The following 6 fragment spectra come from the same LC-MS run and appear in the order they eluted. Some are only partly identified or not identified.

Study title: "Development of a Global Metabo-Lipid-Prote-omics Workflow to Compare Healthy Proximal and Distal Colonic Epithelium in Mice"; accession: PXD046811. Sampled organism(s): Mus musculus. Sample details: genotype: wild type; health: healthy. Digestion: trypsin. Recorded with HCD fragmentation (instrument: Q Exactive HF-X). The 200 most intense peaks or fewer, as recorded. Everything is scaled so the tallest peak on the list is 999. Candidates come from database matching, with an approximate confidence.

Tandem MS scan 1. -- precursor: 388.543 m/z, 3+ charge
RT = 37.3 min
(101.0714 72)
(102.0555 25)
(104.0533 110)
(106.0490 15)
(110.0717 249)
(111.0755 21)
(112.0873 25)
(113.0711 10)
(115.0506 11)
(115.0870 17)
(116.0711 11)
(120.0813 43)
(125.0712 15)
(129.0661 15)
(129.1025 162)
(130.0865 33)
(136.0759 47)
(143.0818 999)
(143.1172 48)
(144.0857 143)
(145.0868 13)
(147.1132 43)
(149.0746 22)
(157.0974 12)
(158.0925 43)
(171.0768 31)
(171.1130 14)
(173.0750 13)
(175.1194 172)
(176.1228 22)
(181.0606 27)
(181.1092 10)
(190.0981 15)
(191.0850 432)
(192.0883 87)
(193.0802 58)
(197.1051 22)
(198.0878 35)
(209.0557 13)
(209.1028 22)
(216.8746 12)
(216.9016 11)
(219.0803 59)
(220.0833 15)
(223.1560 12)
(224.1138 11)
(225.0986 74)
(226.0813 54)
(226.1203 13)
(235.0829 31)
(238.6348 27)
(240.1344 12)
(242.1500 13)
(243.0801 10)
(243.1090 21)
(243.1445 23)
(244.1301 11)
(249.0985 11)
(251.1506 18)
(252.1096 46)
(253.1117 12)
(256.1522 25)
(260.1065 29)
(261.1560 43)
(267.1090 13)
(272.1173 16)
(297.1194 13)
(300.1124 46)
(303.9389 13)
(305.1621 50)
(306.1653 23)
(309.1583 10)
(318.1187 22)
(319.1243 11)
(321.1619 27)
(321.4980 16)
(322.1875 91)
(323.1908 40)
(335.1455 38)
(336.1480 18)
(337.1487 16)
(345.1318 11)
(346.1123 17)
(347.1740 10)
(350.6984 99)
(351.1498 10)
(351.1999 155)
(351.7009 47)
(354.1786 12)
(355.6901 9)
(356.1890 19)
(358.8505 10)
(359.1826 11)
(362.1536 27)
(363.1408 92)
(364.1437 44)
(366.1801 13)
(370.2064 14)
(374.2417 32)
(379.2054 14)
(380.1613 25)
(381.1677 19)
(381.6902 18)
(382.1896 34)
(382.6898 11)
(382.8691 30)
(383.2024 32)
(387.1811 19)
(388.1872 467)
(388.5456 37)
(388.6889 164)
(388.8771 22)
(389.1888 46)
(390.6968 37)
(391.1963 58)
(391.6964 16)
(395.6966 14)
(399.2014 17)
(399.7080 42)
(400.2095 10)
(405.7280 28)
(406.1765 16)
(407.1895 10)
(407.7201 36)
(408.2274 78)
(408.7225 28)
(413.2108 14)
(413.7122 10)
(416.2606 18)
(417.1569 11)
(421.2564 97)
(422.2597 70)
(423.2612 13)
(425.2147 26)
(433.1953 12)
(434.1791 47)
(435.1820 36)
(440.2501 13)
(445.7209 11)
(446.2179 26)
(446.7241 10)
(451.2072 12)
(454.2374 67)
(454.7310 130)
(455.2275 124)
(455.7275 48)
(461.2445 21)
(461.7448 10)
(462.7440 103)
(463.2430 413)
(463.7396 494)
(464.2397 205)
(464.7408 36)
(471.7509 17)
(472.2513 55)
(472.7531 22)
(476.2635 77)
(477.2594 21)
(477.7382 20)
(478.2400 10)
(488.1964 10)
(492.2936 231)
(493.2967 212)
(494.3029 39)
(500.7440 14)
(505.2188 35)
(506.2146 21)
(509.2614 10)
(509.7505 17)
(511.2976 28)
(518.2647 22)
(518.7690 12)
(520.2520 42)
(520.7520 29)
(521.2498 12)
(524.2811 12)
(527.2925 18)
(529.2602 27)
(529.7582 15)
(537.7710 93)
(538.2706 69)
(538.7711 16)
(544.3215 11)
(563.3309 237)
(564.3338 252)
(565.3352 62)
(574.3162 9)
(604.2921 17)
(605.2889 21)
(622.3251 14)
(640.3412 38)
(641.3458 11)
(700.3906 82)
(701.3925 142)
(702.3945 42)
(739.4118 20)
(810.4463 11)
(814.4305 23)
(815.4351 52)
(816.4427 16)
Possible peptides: {"GVS(-h2o)QAVEHINK": "35%"}
Ion assignments:
ion	m/z
y1	147.11
y2	261.16
y3	374.24
y4	511.30
y4++	256.15
y5	640.34
y6	739.41
y6++	370.21
y7	810.45
y7++	405.73
b2	157.10
b3	226.12
b4	354.18
b5	425.21
b6	524.28
b8++	395.70
b10++	509.26
y1-NH3	130.09
y2-H2O	243.14
y2-NH3	244.13
y5-H2O	622.33
y8-NH3++	461.24
b10-NH3++	500.74
a2	129.10
parent-NH3+++	382.87
parent+++	388.55
immonium Q	101.07
immonium E	102.06
immonium H	110.07
immonium H 13C	111.08
parent-NH3+++ 13C	383.20
parent+++ 13C	388.88
y8-NH3++ 13C	461.74
y5 13C	641.35

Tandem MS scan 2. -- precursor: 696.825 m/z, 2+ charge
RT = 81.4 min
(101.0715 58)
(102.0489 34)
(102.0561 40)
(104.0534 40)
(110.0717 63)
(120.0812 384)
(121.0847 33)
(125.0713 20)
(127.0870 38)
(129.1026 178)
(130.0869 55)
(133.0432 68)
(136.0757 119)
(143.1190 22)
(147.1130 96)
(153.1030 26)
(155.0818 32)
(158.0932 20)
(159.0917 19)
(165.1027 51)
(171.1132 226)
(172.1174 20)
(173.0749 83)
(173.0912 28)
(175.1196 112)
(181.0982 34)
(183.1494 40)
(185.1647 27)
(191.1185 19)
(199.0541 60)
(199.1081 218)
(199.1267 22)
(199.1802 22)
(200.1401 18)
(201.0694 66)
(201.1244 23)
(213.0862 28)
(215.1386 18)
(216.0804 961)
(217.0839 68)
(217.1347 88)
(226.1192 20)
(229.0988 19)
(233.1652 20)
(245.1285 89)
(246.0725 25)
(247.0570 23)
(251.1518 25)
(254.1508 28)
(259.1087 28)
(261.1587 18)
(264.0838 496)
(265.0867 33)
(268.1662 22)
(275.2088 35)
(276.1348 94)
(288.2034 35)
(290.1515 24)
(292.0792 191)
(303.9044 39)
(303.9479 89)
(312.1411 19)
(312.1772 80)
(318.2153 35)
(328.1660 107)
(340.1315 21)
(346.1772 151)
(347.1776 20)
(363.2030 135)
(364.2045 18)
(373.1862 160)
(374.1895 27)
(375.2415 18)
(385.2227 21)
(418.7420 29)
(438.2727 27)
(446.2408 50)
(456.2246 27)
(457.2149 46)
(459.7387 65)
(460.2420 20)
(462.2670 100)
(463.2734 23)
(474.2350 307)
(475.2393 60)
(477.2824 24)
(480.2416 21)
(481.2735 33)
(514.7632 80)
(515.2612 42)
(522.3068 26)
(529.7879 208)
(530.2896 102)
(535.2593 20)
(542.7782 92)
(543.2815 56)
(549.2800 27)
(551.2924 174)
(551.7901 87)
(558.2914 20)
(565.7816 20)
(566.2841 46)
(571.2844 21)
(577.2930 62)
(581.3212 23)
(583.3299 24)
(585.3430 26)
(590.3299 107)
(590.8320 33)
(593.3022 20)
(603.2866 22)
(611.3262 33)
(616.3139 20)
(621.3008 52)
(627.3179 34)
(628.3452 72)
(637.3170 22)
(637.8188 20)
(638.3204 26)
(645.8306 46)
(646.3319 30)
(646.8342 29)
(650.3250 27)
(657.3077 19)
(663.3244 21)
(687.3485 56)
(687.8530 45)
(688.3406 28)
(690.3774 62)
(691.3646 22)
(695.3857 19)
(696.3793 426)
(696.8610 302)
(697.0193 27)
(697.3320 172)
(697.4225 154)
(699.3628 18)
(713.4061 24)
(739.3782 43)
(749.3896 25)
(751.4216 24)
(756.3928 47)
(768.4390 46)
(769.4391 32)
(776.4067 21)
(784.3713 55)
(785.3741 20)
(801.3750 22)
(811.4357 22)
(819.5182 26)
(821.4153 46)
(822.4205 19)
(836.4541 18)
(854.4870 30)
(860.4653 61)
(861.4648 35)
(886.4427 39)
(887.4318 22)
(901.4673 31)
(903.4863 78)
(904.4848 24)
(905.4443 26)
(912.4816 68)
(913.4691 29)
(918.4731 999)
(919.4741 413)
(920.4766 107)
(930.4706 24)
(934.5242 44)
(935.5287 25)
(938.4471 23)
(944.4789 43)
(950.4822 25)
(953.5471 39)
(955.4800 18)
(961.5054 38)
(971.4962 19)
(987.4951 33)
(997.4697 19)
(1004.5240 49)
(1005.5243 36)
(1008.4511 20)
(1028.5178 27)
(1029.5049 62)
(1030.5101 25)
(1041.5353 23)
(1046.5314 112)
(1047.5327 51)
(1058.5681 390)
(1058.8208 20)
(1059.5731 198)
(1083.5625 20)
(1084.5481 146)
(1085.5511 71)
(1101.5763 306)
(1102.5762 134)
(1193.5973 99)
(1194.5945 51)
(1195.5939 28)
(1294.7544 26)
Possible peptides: {"C(cam)MPTFQFYK(carb)K": "80%"}
Ion assignments:
ion	m/z
y1	147.11
y2	318.22
y3	481.27
y4	628.35
y6	903.49
y7	1004.52
y8	1101.58
y8++	551.29
b2	292.08
y1-H2O	129.10
y1-NH3	130.09
y4-NH3	611.33
y5-NH3	739.38
y6-NH3	886.44
y7-NH3	987.50
y8-H2O	1083.56
y8-NH3	1084.55
y8-NH3++	542.78
a1	133.04
a2	264.08
internal PTF-H2O	328.17
internal PTF	346.18
internal PTFQ	474.24
internal PTFQF	621.30
internal PTFQFY	784.37
immonium Q	101.07
immonium M	104.05
immonium F	120.08
immonium Y	136.08
immonium F 13C	121.08
a2 13C	265.09
internal PTF 13C	347.18
internal PTFQ 13C	475.24
y8-NH3++ 13C	543.28
y8++ 13C	551.79
internal PTFQFY 13C	785.37
y6 13C	904.48
y7 13C	1005.52
y8-NH3 13C	1085.55
y8 13C	1102.58

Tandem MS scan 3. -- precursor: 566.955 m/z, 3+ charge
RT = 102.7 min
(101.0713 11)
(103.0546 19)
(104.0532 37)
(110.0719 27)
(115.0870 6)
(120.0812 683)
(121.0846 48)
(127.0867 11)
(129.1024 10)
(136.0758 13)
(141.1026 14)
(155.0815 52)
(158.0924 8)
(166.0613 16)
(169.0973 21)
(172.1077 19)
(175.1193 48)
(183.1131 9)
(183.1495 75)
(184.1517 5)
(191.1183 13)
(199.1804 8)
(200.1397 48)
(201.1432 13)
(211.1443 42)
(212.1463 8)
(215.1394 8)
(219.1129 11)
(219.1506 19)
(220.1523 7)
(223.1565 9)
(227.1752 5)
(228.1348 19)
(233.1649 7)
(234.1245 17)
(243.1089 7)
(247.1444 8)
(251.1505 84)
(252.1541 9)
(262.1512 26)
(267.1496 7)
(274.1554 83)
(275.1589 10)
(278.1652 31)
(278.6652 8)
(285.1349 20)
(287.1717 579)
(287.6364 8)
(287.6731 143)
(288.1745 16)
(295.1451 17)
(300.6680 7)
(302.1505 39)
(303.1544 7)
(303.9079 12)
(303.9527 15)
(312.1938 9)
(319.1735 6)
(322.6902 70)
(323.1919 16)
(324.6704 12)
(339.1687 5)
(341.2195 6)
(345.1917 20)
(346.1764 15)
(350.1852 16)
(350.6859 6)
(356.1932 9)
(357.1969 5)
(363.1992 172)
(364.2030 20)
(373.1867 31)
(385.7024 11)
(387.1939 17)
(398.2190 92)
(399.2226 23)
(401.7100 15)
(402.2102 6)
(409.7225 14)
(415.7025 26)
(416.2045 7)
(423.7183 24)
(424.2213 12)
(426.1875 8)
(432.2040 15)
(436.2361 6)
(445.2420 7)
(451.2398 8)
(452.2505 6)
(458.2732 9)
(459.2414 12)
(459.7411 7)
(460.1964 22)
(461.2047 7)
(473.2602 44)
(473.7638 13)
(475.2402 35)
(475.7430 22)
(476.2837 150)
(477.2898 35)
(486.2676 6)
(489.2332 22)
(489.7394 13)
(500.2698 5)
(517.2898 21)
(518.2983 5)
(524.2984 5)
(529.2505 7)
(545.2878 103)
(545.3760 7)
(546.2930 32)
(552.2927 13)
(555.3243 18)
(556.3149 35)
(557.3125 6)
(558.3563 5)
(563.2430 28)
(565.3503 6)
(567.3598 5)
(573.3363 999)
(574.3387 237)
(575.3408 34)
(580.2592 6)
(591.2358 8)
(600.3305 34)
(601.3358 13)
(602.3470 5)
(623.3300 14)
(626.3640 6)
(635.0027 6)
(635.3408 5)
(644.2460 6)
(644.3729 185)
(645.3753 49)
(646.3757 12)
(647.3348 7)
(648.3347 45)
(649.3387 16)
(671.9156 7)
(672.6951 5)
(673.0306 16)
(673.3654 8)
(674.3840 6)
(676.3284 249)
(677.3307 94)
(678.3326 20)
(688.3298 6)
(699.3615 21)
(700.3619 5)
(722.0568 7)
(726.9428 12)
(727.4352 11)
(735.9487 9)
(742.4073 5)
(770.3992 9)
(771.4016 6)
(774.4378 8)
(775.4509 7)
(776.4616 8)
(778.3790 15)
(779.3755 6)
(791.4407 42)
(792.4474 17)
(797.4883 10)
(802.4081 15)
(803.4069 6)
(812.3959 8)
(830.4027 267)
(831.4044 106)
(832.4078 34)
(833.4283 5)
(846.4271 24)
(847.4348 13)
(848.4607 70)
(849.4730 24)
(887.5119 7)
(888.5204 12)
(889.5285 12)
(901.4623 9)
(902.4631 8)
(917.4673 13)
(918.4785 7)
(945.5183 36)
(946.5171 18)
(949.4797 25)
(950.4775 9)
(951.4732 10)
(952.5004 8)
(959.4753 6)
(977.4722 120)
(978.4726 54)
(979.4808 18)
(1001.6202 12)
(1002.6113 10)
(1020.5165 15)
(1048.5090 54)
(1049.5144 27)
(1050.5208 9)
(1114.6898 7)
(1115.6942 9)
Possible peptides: no peptide assigned

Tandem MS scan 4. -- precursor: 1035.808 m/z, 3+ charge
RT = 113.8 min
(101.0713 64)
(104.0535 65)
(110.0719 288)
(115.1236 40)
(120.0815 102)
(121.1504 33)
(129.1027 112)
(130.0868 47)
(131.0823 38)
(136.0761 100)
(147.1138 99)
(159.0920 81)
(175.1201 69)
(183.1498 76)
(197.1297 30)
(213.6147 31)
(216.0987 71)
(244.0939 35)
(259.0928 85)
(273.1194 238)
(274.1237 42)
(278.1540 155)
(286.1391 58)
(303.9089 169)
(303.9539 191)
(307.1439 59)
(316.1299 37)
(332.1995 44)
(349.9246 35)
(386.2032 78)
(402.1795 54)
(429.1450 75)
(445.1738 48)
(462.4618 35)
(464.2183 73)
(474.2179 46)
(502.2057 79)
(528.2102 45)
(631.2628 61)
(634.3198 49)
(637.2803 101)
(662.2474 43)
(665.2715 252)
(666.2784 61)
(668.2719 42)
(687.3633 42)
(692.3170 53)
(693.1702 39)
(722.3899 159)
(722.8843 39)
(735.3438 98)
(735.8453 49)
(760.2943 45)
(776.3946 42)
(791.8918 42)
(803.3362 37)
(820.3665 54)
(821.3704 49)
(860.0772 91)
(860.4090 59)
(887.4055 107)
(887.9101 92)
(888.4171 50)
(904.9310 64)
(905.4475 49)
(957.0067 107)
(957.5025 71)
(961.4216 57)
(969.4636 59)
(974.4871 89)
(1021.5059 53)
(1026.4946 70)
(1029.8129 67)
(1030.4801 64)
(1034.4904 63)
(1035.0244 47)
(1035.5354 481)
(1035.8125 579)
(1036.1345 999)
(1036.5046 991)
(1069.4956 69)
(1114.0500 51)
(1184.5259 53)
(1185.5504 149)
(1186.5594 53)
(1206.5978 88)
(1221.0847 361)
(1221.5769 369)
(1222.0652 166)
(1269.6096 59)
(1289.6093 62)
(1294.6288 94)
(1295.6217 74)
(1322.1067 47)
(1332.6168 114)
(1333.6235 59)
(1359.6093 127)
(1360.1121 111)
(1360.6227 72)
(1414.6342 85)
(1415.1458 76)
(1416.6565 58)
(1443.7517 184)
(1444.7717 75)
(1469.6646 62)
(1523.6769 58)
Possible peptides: {"C(pyrocam)GDLVHPLVYC(cam)PELHFSEFTSAVADMK": "70%"}
Ion assignments:
ion	m/z
y1	147.11
y2	278.15
y4	464.22
y6	634.32
y9	969.46
y11	1185.55
y12	1332.62
y13	1469.66
y13++	735.34
y14++	791.89
y16++	904.93
y21++	1221.08
y22++	1289.61
b4	429.15
b5	528.21
b6	665.27
b9	974.49
b13	1523.68
b15++	887.41
b25++	1414.63
y1-H2O	129.10
y1-NH3	130.09
a6	637.28
parent-H2O+++	1029.81
parent+++	1035.81
internal GDL	286.14
immonium M	104.05
immonium H	110.07
immonium F	120.08
immonium Y	136.08
b6 13C	666.28
y13++ 13C	735.85
b15++ 13C	887.91
b15++ 13C2	888.42
y11 13C	1186.56
y21++ 13C	1221.58
y12 13C	1333.62
b25++ 13C	1415.15

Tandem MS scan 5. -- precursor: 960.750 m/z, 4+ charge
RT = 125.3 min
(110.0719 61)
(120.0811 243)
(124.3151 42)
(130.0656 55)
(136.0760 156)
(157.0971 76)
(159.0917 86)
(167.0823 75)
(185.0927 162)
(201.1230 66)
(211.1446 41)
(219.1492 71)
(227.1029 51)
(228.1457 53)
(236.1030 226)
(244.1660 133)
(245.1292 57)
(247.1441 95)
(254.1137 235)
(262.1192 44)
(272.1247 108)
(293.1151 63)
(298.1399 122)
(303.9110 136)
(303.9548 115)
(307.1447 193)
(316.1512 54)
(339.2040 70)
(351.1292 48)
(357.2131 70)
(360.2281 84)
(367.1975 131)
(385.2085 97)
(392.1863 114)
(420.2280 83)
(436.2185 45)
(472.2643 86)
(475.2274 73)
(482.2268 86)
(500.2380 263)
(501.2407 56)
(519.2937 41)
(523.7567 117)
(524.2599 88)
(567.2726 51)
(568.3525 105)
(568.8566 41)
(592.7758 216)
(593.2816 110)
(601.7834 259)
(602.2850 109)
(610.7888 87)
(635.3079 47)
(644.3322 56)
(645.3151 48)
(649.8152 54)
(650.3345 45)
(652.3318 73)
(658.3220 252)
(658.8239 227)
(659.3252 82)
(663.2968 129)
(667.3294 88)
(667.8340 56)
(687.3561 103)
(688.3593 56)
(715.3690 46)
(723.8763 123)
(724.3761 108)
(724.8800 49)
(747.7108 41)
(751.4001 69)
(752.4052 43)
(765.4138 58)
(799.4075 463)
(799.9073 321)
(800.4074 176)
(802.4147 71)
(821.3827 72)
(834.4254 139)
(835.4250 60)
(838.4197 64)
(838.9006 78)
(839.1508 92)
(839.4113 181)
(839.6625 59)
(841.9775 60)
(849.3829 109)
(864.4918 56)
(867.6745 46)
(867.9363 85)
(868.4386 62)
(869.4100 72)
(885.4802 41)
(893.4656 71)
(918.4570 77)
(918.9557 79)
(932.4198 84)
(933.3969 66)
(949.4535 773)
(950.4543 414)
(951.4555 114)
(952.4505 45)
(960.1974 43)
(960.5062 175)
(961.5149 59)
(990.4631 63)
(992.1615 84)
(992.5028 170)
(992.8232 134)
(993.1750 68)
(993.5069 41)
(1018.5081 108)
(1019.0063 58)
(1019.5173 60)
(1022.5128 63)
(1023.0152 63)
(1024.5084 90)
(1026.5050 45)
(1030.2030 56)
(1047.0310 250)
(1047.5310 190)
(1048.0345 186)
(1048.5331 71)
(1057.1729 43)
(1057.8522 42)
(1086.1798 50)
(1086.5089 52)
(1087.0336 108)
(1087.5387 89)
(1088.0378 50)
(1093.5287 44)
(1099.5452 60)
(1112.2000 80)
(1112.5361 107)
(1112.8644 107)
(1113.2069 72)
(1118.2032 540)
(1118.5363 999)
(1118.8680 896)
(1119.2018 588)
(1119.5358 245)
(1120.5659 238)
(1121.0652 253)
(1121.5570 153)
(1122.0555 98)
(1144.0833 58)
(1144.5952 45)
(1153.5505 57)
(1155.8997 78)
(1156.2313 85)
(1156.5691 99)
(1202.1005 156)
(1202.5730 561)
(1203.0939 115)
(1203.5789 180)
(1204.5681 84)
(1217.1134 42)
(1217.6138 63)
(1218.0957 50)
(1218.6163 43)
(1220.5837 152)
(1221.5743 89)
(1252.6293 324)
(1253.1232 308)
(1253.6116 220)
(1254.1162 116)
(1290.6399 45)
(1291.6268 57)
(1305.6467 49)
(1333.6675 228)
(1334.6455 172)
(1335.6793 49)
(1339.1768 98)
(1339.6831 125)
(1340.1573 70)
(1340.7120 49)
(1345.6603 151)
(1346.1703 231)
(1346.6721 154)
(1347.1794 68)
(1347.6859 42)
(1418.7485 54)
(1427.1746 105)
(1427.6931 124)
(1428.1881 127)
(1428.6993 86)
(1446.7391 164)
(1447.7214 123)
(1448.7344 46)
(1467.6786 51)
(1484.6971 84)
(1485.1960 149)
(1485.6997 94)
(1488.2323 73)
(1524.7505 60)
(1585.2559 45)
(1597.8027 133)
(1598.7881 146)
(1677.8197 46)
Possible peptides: {"VFLYEVLPEAPFFLEC(cam)NSFTSPDPHKGFVLLPK picked at isotope +2": "90%"}
Ion assignments:
ion	m/z
y2	244.17
y10++	568.35
y15++	841.98
y16++	885.48
y18++	1022.51
y19++	1087.03
y21++	1217.11
y22++	1290.64
y23++	1339.18
y26+++	992.16
b2	247.14
b3	360.23
b5	652.33
b6	751.40
b7	864.49
b26-NH3++	1524.75
a2	219.15
immonium H	110.07
immonium F	120.08
immonium Y	136.08
y10++ 13C	568.86
b6 13C	752.41
y26+++ 13C	992.50
y18++ 13C	1023.02
y19++ 13C	1087.54
y19++ 13C2	1088.04
y21++ 13C	1217.61
y23++ 13C	1339.68

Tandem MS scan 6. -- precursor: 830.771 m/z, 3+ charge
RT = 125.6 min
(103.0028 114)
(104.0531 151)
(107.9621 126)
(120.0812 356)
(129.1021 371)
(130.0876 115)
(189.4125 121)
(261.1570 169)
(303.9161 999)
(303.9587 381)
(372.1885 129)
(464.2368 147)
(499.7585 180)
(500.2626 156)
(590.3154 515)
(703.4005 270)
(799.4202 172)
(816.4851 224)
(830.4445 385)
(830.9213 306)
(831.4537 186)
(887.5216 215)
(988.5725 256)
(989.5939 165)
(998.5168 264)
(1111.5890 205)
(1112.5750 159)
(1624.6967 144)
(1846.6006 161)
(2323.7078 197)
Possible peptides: {"VDVEKDIQALMEETAILSIENK picked at isotope +2": "90%"}
Ion assignments:
ion	m/z
y2	261.16
y5	590.32
y6	703.40
y7	816.49
y8	887.52
y9	988.57
b7	799.42
b9	998.52
b9++	499.76
y1-H2O	129.10
y1-NH3	130.09
y3-H2O	372.19
immonium M	104.05
b9++ 13C	500.26